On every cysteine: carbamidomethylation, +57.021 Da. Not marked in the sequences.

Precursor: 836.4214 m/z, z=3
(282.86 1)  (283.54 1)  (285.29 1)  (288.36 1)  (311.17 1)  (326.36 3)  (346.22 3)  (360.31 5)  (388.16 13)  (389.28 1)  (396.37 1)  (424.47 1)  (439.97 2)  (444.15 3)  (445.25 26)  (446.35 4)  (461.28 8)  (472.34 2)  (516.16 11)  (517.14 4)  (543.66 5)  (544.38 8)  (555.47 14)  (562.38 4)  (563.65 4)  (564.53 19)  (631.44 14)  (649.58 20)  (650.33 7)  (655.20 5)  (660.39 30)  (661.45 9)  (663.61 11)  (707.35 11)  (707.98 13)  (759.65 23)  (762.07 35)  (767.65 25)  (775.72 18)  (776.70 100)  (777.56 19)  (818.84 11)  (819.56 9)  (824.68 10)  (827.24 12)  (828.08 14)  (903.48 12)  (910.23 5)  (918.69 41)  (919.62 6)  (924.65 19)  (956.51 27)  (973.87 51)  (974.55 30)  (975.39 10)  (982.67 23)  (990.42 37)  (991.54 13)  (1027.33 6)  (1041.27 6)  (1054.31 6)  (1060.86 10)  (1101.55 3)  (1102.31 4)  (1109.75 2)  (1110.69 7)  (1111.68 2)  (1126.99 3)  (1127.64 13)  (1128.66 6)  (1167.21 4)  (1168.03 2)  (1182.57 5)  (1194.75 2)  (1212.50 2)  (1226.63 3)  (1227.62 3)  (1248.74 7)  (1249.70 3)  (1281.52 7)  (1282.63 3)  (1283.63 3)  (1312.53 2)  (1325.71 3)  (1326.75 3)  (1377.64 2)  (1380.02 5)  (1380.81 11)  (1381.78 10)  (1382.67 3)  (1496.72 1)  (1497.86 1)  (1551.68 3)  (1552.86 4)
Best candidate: (pyro)-QLYGVQFHPEVVHSQDGMALIR [99%]
PTMs: cyclisation to pyroglutamate on the N-terminus
Precursor error: -0.1 ppm
Share of listed intensity explained: 59%
Bonds covered: 15 of 21
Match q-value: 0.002
Order taken from the database: Q1-L2, P9-E10, Q15-D16, G17-M18, A19-I21
Peak labels: 472.34 [y4], 660.39 [y6], 903.48 [y8], 990.42 [y9], 1127.64 [y10], 564.53 [y10²⁺], 1226.63 [y11], 1325.71 [y12], 663.61 [y12²⁺], 776.70 [y14²⁺], 918.69 [y16²⁺], 982.67 [y17²⁺], 1060.86 [y19²⁺], 762.07 [y20³⁺], 388.16 [b3], 445.25 [b4], 544.38 [b5], 819.56 [b7], 956.51 [b8], 1182.57 [b10], 1281.52 [b11], 1380.81 [b12], 759.65 [b13²⁺], 924.65 [b16²⁺], 1167.21 [b21²⁺], 767.65 [y14-H2O²⁺], 1101.55 [b20-H2O²⁺], 360.31 [a3], 389.28 [b3+i], 446.35 [b4+i], 661.45 [y6+i], 991.54 [y9+i], 1128.66 [y10+i], 1227.62 [y11+i], 1282.63 [b11+i], 1381.78 [b12+i]

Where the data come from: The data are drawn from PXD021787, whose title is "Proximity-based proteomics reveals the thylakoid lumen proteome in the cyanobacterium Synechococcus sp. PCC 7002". The study covers Synechococcus sp. and Picosynechococcus sp. PCC 7002. Recorded for this sample: strain: PCC 7002; material: cells; medium: A+ medium, 37 °C, continuous light; treatment: biotin-phenol 2.5 mM 30 min then H2O2 10 mM 1 min (APEX2 labelling); extract: streptavidin enrichment of biotinylated proteins, on-bead trypsin digest. The peptides result from digestion with trypsin. The mass spectrometer was Q Exactive HF-X. The fragment scans are low resolution (about ±0.5 m/z).